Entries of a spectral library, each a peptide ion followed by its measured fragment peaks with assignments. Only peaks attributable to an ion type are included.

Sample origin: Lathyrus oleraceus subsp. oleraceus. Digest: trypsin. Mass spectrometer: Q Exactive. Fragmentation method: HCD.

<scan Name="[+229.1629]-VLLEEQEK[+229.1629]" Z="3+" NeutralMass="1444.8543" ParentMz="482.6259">
<data>
<peak mz="230.170" intensity="57" label="whole tag"/>
<peak mz="231.097" intensity="2" label="EE-28 internal"/>
<peak mz="240.098" intensity="10" label="EQ-18 internal"/>
<peak mz="241.082" intensity="13" label="EE-18 internal"/>
<peak mz="243.134" intensity="1" label="LE internal"/>
<peak mz="244.157" intensity="3" label="y2-18^2"/>
<peak mz="258.108" intensity="2" label="EQ internal"/>
<peak mz="259.092" intensity="2" label="EE internal"/>
<peak mz="301.244" intensity="27" label="a1"/>
<peak mz="308.187" intensity="7" label="y3-18^2"/>
<peak mz="329.238" intensity="72" label="b1"/>
<peak mz="359.249" intensity="1" label="y1-17"/>
<peak mz="376.276" intensity="58" label="y1"/>
<peak mz="414.328" intensity="10" label="a2"/>
<peak mz="442.323" intensity="100" label="b2"/>
<peak mz="487.308" intensity="13" label="y2-18"/>
<peak mz="505.318" intensity="35" label="y2"/>
<peak mz="527.412" intensity="8" label="a3"/>
<peak mz="555.407" intensity="46" label="b3"/>
<peak mz="615.368" intensity="2" label="y3-18"/>
<peak mz="616.350" intensity="16" label="y3-17"/>
<peak mz="633.377" intensity="7" label="y3"/>
<peak mz="656.454" intensity="8" label="a4"/>
<peak mz="684.449" intensity="26" label="b4"/>
<peak mz="744.410" intensity="2" label="y4-18"/>
<peak mz="762.419" intensity="2" label="y4"/>
<peak mz="785.496" intensity="2" label="a5"/>
<peak mz="813.491" intensity="4" label="b5"/>
</data>
</scan>
Estimated confidence: secure

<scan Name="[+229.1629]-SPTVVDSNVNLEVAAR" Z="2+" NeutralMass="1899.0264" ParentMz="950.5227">
<data>
<peak mz="112.087" intensity="4" label="imm. R-17"/>
<peak mz="158.092" intensity="6" label="y1-17"/>
<peak mz="171.113" intensity="10" label="VA internal"/>
<peak mz="175.119" intensity="30" label="y1"/>
<peak mz="181.097" intensity="12" label="PT-18 internal"/>
<peak mz="199.108" intensity="7" label="PT internal"/>
<peak mz="200.140" intensity="4" label="NL-28 internal"/>
<peak mz="201.123" intensity="4" label="TV internal"/>
<peak mz="202.083" intensity="4" label="SN internal"/>
<peak mz="214.119" intensity="5" label="NV internal"/>
<peak mz="215.103" intensity="5" label="VD internal"/>
<peak mz="228.134" intensity="8" label="NL internal"/>
<peak mz="229.130" intensity="7" label="y2-17"/>
<peak mz="230.170" intensity="100" label="whole tag"/>
<peak mz="246.156" intensity="5" label="y2"/>
<peak mz="280.166" intensity="8" label="PTV-18 internal"/>
<peak mz="289.207" intensity="43" label="a1"/>
<peak mz="298.176" intensity="9" label="PTV internal"/>
<peak mz="300.167" intensity="4" label="y3-17"/>
<peak mz="317.203" intensity="50" label="b1"/>
<peak mz="357.177" intensity="4" label="NLE internal"/>
<peak mz="416.262" intensity="19" label="y4"/>
<peak mz="456.245" intensity="4" label="VNLE internal"/>
<peak mz="487.308" intensity="7" label="a3"/>
<peak mz="512.271" intensity="3" label="PTVVD internal"/>
<peak mz="515.303" intensity="17" label="b3"/>
<peak mz="586.375" intensity="13" label="a4"/>
<peak mz="614.370" intensity="29" label="b4"/>
<peak mz="658.388" intensity="4" label="y6"/>
<peak mz="713.440" intensity="15" label="b5"/>
<peak mz="755.407" intensity="6" label="y7-17"/>
<peak mz="772.432" intensity="6" label="y7"/>
<peak mz="828.466" intensity="14" label="b6"/>
<peak mz="915.504" intensity="5" label="b7"/>
<peak mz="985.544" intensity="4" label="y9"/>
<peak mz="1029.540" intensity="7" label="b8"/>
<peak mz="1072.575" intensity="34" label="y10"/>
<peak mz="1187.605" intensity="10" label="y11"/>
<peak mz="1242.660" intensity="3" label="b10"/>
<peak mz="1286.676" intensity="12" label="y12"/>
<peak mz="1385.744" intensity="5" label="y13"/>
<peak mz="1486.781" intensity="3" label="y14"/>
<peak mz="1565.833" intensity="4" label="b13-18"/>
<peak mz="1583.849" intensity="13" label="b13"/>
</data>
</scan>
Estimated confidence: secure

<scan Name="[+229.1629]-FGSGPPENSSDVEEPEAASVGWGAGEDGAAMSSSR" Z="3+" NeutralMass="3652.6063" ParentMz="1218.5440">
<data>
<peak mz="159.092" intensity="23" label="imm. W"/>
<peak mz="175.119" intensity="24" label="y1"/>
<peak mz="187.071" intensity="8" label="GE internal"/>
<peak mz="187.108" intensity="12" label="SV internal"/>
<peak mz="199.108" intensity="31" label="PE-28 internal"/>
<peak mz="200.103" intensity="9" label="GAA internal"/>
<peak mz="209.092" intensity="12" label="PE-18 internal"/>
<peak mz="227.103" intensity="66" label="PE internal"/>
<peak mz="230.170" intensity="46" label="whole tag"/>
<peak mz="241.082" intensity="8" label="EE-18 internal"/>
<peak mz="245.124" intensity="10" label="y2-17"/>
<peak mz="259.093" intensity="16" label="EE internal"/>
<peak mz="262.151" intensity="8" label="y2"/>
<peak mz="298.140" intensity="65" label="PEA internal"/>
<peak mz="341.144" intensity="9" label="PEN internal"/>
<peak mz="349.183" intensity="17" label="y3"/>
<peak mz="349.244" intensity="8" label="a1"/>
<peak mz="369.176" intensity="21" label="PEAA internal"/>
<peak mz="377.239" intensity="19" label="b1"/>
<peak mz="434.260" intensity="23" label="b2"/>
<peak mz="436.215" intensity="39" label="y4"/>
<peak mz="438.199" intensity="18" label="PPEN internal"/>
<peak mz="521.292" intensity="39" label="b3"/>
<peak mz="567.255" intensity="11" label="y5"/>
<peak mz="578.313" intensity="100" label="b4"/>
<peak mz="638.292" intensity="18" label="y6"/>
<peak mz="675.367" intensity="29" label="b5"/>
<peak mz="748.334" intensity="9" label="y8-18"/>
<peak mz="766.351" intensity="74" label="y8"/>
<peak mz="873.465" intensity="13" label="a7"/>
<peak mz="881.378" intensity="26" label="y9"/>
<peak mz="901.466" intensity="33" label="b7"/>
<peak mz="1015.504" intensity="18" label="b8"/>
<peak mz="1067.443" intensity="25" label="y11"/>
<peak mz="1138.485" intensity="11" label="y12"/>
<peak mz="1195.499" intensity="34" label="y13"/>
<peak mz="1304.601" intensity="41" label="b11"/>
<peak mz="1403.667" intensity="11" label="b12"/>
<peak mz="1438.607" intensity="17" label="y15"/>
<peak mz="1532.705" intensity="19" label="b13"/>
</data>
</scan>
Estimated confidence: secure